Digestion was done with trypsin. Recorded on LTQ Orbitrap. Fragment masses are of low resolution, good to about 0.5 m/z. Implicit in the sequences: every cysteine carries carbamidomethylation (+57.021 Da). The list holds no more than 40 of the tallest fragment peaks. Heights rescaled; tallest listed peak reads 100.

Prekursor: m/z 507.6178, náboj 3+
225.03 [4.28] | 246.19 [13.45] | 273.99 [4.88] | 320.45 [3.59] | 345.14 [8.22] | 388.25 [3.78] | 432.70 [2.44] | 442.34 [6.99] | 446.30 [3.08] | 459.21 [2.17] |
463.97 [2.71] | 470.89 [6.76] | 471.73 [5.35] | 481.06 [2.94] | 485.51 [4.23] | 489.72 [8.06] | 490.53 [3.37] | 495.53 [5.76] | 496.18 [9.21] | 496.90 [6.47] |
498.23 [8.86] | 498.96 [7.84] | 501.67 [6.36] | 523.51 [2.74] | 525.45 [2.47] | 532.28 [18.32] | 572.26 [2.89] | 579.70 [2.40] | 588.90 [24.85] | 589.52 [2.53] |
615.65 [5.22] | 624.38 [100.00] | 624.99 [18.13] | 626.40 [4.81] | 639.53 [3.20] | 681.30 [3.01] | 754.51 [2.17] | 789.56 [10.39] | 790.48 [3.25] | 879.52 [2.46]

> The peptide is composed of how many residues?
13 residues.

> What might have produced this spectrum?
{"CLALATHDNPLK(+6)R(+6)": "99%"}

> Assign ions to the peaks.
246.19  a2
273.99  b2
345.14  b3
446.30  y7²⁺
489.72  b9-H2O²⁺
496.90  y8²⁺
498.96  b9²⁺
525.45  y4
532.28  y9²⁺
588.90  y10²⁺
624.38  y11²⁺
639.53  y5
754.51  y6